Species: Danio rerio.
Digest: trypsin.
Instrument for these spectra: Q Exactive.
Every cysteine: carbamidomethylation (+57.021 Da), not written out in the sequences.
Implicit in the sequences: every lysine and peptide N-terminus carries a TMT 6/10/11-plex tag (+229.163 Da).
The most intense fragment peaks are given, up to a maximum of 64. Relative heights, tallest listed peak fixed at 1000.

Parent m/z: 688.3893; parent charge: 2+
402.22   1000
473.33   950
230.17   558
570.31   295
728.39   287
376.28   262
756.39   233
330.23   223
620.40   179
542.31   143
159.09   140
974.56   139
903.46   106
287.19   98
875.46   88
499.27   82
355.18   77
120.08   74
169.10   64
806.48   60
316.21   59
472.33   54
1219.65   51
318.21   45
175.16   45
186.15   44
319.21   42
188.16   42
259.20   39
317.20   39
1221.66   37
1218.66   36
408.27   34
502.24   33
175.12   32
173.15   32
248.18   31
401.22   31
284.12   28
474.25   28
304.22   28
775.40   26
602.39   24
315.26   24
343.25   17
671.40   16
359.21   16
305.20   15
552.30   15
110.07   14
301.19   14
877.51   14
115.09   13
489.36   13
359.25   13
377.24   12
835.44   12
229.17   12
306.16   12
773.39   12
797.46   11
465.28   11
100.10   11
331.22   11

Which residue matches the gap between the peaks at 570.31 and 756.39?
A residue mass of 186.08, that of tryptophan (W), matches the observed gap of 186.08.

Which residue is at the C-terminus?
Lysine, i.e. K.

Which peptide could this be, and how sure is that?
#1 GDPAWFPK - 0.99

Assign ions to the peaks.
376.28,y1
473.33,y2
620.40,y3
806.48,y4
877.51,y5
974.56,y6
287.19,b1
402.22,b2
499.27,b3
570.31,b4
756.39,b5
903.46,b6
359.25,y1-NH3
602.39,y3-H2O
552.30,b4-H2O
259.20,a1
542.31,a4
728.39,a5
875.46,a6
169.10,PA internal
284.12,DPA internal
355.18,PAW internal
502.24,PAWF internal
120.08,F immonium
159.09,W immonium
230.17,whole tag

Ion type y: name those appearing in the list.
y1, y2, y3, y4, y5 and y6.

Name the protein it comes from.
Transgelin (tagln2, Q6TGT5), residues 145 to 152.